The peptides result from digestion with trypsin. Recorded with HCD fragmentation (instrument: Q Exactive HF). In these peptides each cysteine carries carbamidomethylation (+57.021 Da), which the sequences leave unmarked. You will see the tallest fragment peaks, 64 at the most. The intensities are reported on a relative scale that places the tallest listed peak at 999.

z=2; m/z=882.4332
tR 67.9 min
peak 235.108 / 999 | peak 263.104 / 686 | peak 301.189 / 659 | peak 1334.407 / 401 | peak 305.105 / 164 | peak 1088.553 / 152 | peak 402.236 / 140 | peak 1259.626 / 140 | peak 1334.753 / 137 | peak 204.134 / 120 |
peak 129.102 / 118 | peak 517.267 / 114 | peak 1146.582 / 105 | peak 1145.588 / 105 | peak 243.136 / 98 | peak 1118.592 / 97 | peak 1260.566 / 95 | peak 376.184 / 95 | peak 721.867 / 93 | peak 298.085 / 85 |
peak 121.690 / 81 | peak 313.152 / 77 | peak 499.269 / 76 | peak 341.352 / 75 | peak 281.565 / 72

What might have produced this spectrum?
  DFLENGPFEVVDTPGK (0.99)

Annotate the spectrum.
129.102,y1-H2O
204.134,y2
235.108,a2
243.136,int(LE)
263.104,b2
301.189,y3
376.184,b3
402.236,y4
517.267,y5
1088.553,y10
1145.588,y11
1146.582,y11 13C
1259.626,y12